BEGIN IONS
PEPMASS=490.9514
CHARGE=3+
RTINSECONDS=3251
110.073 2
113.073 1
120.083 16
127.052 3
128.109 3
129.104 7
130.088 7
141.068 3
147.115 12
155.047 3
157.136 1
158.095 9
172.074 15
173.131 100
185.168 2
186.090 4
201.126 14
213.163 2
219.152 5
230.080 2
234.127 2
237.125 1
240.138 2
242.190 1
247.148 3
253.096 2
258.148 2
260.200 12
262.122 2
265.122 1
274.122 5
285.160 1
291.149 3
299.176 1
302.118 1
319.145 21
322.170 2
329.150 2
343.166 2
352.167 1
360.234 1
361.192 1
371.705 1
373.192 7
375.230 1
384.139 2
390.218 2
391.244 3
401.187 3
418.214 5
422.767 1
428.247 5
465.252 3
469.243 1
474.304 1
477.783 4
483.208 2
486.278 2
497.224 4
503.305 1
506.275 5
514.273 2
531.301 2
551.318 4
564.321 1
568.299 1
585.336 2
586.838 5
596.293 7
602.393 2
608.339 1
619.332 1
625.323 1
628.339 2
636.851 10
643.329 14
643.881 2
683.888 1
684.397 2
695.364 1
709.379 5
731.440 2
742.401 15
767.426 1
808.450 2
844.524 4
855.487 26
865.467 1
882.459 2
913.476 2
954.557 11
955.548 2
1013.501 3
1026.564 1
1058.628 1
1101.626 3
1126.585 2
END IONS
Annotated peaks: 147.12: y1 +K | 260.20: y2 +I | 375.23: y3 +D | 474.30: y4 +V | 602.39: y5 +K | 731.44: y6 +E | 844.52: y7 +L | 422.77: y7^2+ | 1058.63: y9 +DV | 586.84: y10^2+ +N | 186.09: b2 +NA | 299.18: b3 +I | 129.10: y1-H2O | 130.09: y1-NH3 | 242.19: y2-H2O | 158.10: a2
Proposed peptides:
#1 NAINDVLEKVDIK [90%]
PTMs: none | Calculated monoisotopic mass: 1469.8090 Da | Mass error: +15.9 ppm | Bonds covered: 10 of 12 | Source protein: lipoate--protein ligase (CKN69_08190, A0A2R7ZZB9) | Precursor neutral mass: 1469.832 Da | Stretches of unproven order: N1-A2, D5-V6
Further peaks fit a co-eluting peptide: SLGNFVLVHDMIK (3+, m/z 491.61): 201.13: b2 | 258.15: b3 | 391.24: y3 | 506.28: y4 | 643.33: y5 | 742.40: y6 | 855.49: y7 | 954.56: y8 | 1101.63: y9

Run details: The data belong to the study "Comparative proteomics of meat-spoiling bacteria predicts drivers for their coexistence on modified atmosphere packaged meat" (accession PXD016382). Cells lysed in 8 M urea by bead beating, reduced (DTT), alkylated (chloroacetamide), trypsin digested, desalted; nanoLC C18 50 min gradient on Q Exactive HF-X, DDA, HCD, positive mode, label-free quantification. Proteins were proteolysed with trypsin. The instrument was Q Exactive HF-X, and the fragmentation method was HCD.